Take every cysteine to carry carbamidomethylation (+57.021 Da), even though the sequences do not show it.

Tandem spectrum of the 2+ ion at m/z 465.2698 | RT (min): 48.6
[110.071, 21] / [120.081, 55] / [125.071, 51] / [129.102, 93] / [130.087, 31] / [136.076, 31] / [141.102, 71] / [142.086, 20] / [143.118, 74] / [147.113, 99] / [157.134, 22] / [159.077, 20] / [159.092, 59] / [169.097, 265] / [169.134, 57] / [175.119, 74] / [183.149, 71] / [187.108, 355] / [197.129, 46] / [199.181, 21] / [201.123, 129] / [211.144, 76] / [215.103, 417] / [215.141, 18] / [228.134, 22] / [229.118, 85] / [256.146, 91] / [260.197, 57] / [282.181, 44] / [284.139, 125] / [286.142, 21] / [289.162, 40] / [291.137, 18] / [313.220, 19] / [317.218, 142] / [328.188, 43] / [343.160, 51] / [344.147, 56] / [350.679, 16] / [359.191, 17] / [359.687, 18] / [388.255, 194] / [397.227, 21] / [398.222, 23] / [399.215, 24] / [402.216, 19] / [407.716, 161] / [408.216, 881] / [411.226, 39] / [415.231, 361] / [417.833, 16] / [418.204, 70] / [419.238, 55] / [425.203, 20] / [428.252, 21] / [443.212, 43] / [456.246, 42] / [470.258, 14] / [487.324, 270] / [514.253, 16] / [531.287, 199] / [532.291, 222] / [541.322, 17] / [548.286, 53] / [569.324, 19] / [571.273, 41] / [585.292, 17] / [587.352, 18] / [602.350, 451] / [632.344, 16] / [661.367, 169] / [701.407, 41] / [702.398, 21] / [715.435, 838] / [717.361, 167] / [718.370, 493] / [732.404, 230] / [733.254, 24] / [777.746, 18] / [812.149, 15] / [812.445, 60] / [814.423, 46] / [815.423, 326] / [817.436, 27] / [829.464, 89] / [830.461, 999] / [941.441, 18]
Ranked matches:
#1 VDLDVAGLK (99%)
Mods: none; Molecular formula: C41H72N10O14; Calculated monoisotopic mass: 928.5229 Da; Matched intensity: 45%; Cleavages seen: 8 of 8; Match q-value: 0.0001; Observed mass: 928.525 Da; Stretches of unproven order: none
Explained peaks:
129.10: y1-H2O+
130.09: y1-NH3+
147.11: y1+
187.11: a2+
201.12: int DL-CO
215.10: b2+
228.13: int VAG
229.12: int DL
260.20: y2+
286.14: int DVA
317.22: y3+
328.19: b3+
343.16: int DVAG
344.15: int DLD
388.26: y4+
425.20: b4-H2O+
443.21: b4+
487.32: y5+
602.35: y6+
715.44: y7+
812.45: y8-H2O+
830.46: y8+

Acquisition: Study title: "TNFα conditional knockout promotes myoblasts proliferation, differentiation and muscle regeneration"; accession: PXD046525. Source species: Mus musculus. The sample: material: primary myoblasts; genotype: floxed control (Tnf flox); time: 2 days differentiation; extract: cytoplasmic protein fraction. The sample was digested using trypsin. Acquired on Orbitrap Exploris 480 with HCD.